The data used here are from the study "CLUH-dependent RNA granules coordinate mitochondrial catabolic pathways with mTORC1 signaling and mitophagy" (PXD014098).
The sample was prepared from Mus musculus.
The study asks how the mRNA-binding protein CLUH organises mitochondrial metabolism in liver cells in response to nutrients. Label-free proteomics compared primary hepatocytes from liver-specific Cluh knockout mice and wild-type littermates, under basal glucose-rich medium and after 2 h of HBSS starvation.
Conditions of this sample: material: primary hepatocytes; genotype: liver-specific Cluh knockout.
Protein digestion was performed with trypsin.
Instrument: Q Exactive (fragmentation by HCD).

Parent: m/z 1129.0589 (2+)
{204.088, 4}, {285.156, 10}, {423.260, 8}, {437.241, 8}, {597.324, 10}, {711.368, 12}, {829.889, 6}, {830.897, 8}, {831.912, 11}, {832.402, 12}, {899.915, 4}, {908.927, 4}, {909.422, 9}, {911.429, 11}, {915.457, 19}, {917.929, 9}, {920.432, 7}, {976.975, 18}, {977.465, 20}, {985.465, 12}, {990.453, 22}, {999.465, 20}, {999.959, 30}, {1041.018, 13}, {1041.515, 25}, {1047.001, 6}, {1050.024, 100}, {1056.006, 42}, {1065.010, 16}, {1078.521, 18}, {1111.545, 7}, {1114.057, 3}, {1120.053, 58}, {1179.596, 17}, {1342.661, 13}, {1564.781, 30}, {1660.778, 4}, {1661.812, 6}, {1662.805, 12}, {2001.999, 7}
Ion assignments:
m/z 423.260: y3
m/z 597.324: y5
m/z 711.368: y6
m/z 915.457: y8
m/z 1078.521: y9
m/z 1662.805: y14
m/z 831.912: y14 2+
m/z 2001.999: y17
m/z 1050.024: y18 2+
m/z 1179.596: b11
m/z 1342.661: b12
m/z 1660.778: b15
m/z 830.897: b15 2+
m/z 917.929: b17 2+
m/z 999.465: b18 2+
m/z 1056.006: b19 2+
m/z 1041.018: y18-H2O 2+
m/z 1041.515: y18-NH3 2+
m/z 908.927: b17-H2O 2+
m/z 909.422: b17-NH3 2+
m/z 990.453: b18-H2O 2+
m/z 1047.001: b19-H2O 2+
m/z 1120.053: prec-H2O 2+
m/z 437.241: internal PPLE
m/z 999.959: b18 2+ iso1
Suggested sequence: ASPPLEGSRFHYGFNSSYLK (confidence 99%)
Modified residues: none
Chemical formula: C104H149N27O30
Monoisotopic mass: 2256.0964 Da
Explained intensity: 75%
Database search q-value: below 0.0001
Protein match: Epoxide hydrolase 1 (Ephx1, Q9D379)
Order not shown by the fragments: A1-S2, P4-E6, G7-H11, G13-F14